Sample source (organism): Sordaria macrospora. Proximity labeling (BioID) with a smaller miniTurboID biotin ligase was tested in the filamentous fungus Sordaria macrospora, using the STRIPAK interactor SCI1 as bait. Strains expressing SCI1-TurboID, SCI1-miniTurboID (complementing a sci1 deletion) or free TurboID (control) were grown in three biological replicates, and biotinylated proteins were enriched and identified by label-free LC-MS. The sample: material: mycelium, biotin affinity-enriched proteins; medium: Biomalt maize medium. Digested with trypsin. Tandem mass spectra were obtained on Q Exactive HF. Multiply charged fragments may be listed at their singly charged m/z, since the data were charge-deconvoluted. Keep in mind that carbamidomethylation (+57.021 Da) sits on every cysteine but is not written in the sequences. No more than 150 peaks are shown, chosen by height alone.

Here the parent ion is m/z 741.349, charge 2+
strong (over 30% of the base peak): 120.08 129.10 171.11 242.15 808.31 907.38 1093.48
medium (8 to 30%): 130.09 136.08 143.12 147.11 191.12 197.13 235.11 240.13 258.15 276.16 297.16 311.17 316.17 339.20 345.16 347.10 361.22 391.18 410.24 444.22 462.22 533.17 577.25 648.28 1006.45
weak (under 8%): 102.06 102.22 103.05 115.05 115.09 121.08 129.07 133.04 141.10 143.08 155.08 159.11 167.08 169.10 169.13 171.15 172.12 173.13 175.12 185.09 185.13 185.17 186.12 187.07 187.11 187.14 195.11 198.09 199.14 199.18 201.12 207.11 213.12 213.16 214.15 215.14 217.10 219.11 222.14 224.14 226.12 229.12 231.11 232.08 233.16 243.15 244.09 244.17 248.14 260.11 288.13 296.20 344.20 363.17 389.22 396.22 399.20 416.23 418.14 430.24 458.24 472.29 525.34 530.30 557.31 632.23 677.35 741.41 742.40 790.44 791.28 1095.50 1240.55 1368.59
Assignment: IGAFSVVCADADEK
Confidence in the match: 99%
Mods: only the fixed ones
Monoisotopic mass: 1480.6868 Da
Matched intensity: 72%
Backbone bonds with an ion: 12 of 13
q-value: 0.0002
Source protein: Aspartate aminotransferase (SMACR_08142, A0A8S8ZH96)
Residues whose order the peaks leave open: I1-G2
Peaks accounted for:
m/z 171.11: b2
m/z 120.08: immonium F
m/z 242.15: b3
m/z 907.38: y8
m/z 808.31: y7
m/z 129.10: y1-H2O
m/z 1093.48: y10
m/z 258.15: y2-H2O
m/z 276.16: y2
m/z 462.22: y4
m/z 361.22: a4
m/z 1006.45: y9
m/z 191.12: AF-CO internal
m/z 147.11: y1
m/z 577.25: y5
m/z 648.28: y6
m/z 391.18: y3
m/z 143.12: a2
m/z 235.11: FS internal
m/z 347.10: CAD internal
m/z 130.09: y1-NH3
m/z 260.11: VC internal
m/z 243.15: b3 isotope
m/z 217.10: FS-H2O internal
m/z 159.11: SV-CO internal
m/z 172.12: b2 isotope
m/z 363.17: GAFS internal
m/z 187.11: SV internal
m/z 418.14: CADA internal
m/z 129.07: GA internal
m/z 232.08: CA internal
m/z 121.08: immonium F isotope
m/z 219.11: AF internal
m/z 169.10: SV-H2O internal
m/z 207.11: FS-CO internal
m/z 458.24: b5-H2O
m/z 557.31: b6-H2O
m/z 1240.55: y11
m/z 389.22: b4
m/z 171.15: VV-CO internal
m/z 133.04: immonium C(cam)
m/z 102.06: immonium E
m/z 791.28: y7-NH3
m/z 199.14: VV internal
m/z 187.07: AD internal
m/z 224.14: b3-H2O